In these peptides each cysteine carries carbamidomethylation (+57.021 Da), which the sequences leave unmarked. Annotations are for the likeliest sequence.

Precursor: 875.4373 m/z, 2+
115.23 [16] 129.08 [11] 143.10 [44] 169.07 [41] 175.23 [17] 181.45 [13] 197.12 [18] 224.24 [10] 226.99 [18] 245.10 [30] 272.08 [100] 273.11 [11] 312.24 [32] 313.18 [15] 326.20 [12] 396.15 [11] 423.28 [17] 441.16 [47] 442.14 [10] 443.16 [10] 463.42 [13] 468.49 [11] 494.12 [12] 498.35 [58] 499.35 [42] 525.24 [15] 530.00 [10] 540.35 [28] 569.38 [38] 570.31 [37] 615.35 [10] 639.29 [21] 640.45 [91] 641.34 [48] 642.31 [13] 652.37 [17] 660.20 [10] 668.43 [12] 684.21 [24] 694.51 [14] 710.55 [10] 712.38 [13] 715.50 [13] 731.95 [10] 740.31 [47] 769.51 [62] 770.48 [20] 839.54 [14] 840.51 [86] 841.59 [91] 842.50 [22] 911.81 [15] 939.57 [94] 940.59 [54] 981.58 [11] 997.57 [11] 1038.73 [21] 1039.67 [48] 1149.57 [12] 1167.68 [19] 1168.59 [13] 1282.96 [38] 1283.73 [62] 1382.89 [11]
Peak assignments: y1 +R 175.23 | y4 +PEP 498.35 | y5 +A 569.38 | y6 +A 640.45 | y7 +E 769.51 | y8 +A 840.51 | y9 +V 939.57 | y10 +V 1038.73 | y11 +E 1167.68 | y14(2+) +PVD 740.31 | b2 +AA 143.10 | b7 712.38 | b10 +VVA 981.58 | b7-18 694.51 | a2 115.23 | b3 or y2 272.08 | y6 M+1 641.34 | y7 M+1 770.48 | y9 M+1 940.59 | y11 M+1 1168.59
Potential peptides:
- AAEPVDEVVAEAAPEPR: 99%
Elemental formula: C75H120N20O28; Precursor mass error: +1.1 ppm; Intensity explained: 48%; Bond coverage: 11 of 16; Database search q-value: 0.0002; Neutral mass: 1748.860 Da; Order not shown by the fragments: P4-D6, P14-P16

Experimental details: Origin (species): Methylorubrum extorquens PA1. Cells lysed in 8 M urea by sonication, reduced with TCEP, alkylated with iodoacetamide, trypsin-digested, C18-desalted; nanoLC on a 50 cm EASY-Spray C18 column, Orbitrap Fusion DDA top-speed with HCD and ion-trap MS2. Experimental condition: strain: PA1; material: bacterial cells. The digest was prepared with trypsin. These are HCD spectra acquired on Orbitrap Fusion. The fragment scans are low resolution (about ±0.5 m/z).